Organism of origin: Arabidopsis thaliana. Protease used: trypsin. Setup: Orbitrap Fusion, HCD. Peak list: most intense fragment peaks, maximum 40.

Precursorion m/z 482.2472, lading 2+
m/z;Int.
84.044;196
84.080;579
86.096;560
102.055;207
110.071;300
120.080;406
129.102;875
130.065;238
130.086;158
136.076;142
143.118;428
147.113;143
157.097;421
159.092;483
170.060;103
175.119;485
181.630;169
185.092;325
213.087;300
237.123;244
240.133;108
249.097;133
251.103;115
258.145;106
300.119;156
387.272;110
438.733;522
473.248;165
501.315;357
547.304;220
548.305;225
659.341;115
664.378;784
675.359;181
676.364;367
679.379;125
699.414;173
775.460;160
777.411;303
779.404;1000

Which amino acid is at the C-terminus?
R = arginine.

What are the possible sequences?
SPDYNLVR
Estimated confidence: 0.99

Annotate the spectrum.
175.119 y1+, 387.272 y3+, 501.315 y4+, 664.378 y5+, 779.404 y6+, 438.733 y7++, 185.092 b2+, 300.119 b3+, 157.097 a2+, 473.248 p-H2O++, 213.087 internal-PD, 86.096 imm L/I, 136.076 imm Y

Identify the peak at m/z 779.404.
m/z 779.404 is labelled y6+, which refers to the last 6 residues (DYNLVR), charge 1+.

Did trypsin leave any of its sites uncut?
The peptide contains none.

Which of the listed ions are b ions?
b2 and b3.